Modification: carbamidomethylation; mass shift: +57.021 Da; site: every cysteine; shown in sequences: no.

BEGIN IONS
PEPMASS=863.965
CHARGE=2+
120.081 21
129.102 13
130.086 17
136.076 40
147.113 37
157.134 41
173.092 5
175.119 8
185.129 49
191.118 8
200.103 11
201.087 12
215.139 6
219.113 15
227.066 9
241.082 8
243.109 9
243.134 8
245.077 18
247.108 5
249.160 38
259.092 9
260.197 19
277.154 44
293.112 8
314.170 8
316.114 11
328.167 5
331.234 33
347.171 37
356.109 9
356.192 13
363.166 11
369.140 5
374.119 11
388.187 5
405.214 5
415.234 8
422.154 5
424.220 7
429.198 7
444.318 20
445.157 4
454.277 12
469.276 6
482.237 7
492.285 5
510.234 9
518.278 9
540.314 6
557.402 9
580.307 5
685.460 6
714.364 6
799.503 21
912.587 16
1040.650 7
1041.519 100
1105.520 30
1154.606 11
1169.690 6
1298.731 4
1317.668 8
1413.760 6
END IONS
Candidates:
1) LAEDEEQLNQLLAIK | 99%
Modifications: none; Theoretical neutral mass: 1725.9149 Da; Bonds covered: 13 of 14; From protein: Actin-related protein 5 (LOC118281838, A0A9R0DMA8); Protein positions: 314-328; Taxon: Spodoptera frugiperda; Measured neutral mass: 1725.915 Da; Order taken from the database: L1-A2
Fragment annotation:
ion	m/z
y(1)-H2O+	129.102
y(1)-NH3+	130.086
y(1)+	147.113
a(2)+	157.134
b(2)+	185.129
y(2)+	260.197
b(3)+	314.170
internal AED	316.114
y(3)+	331.234
internal EDE-H2O	356.109
internal QLN	356.192
internal EDE	374.119
b(4)+	429.198
y(4)+	444.318
internal AEDE	445.157
internal LNQL	469.276
y(5)+	557.402
y(6)+	685.460
y(7)+	799.503
y(8)+	912.587
y(9)+	1040.650
y(10)+	1169.690
y(11)+	1298.731
y(12)+	1413.760

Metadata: The study's record names Spodoptera frugiperda and Trichoplusia ni. Experimental condition: strain: Sf21; material: cells; extract: tryptic peptides, high pH reversed-phase prefractionated; method: MaxQuant Andromeda peak list, HCD FTMS. The protein sample was treated with trypsin for digestion. The software merged each recognised isotope cluster into one peak at charge 1.